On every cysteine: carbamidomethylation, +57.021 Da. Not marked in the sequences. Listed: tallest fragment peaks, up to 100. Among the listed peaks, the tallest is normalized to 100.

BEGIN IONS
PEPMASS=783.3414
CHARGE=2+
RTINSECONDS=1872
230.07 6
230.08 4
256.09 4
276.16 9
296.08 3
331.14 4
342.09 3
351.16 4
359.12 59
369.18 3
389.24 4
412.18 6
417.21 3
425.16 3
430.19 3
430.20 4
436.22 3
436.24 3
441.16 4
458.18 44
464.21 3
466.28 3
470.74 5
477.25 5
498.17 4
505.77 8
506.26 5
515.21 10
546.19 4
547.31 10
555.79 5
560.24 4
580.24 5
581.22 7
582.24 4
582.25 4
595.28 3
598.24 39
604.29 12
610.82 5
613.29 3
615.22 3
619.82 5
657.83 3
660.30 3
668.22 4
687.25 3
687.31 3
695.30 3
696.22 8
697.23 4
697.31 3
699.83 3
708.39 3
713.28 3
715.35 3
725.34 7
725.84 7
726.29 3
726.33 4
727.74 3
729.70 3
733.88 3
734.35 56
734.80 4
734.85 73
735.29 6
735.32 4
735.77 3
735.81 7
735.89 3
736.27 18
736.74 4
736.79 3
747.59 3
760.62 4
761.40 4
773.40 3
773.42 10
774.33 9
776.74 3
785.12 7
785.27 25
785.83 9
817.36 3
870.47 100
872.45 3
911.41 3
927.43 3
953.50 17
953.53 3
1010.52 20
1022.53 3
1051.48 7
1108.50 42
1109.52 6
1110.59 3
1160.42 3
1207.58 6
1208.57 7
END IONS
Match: NDEVGT[+79.9663]PPESAITR, 99%
Chemical formula: C61H101N18O28P | Mass error: -5.6 ppm | Share of listed intensity explained: 66% | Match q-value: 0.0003 | Source protein: Tight junction protein 1 (TJP1, Q07157) | Protein positions: 863-876 | Taxon: Homo sapiens | Termini: one end was not made by the enzyme
Annotation: y8 = 870.47, parent-H3PO4^2 isotope = 734.85, b3 = 359.12, parent-H3PO4^2 = 734.35, b4 = 458.18, y10 = 1108.50, b6-H3PO4 = 598.24, y10-H3PO4 = 1010.52, y9-H3PO4 = 953.50, y11^2 = 604.29, y5 = 547.31, y7 = 773.42, b5 = 515.21, parent-H2O^2 = 774.33, y2 = 276.16, b6 = 696.22, y10-H3PO4^2 = 505.77, y9 = 1051.48, b2 = 230.07, y11 = 1207.58, y9-H3PO4^2 = 477.25, y12-H3PO4^2 = 619.82, y3 = 389.24, y13^2 = 726.33, b4-NH3 = 441.16, b5-NH3 = 498.17, b11-NH3 = 1160.42, b7-H3PO4 = 695.30, y12-NH3^2 = 660.30, b3-NH3 = 342.09, y11-H2O^2 = 595.28

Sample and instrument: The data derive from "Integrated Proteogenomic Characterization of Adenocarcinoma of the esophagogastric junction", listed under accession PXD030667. Origin (species): Homo sapiens. Proteolysis: trypsin. The spectra were recorded on autoflex.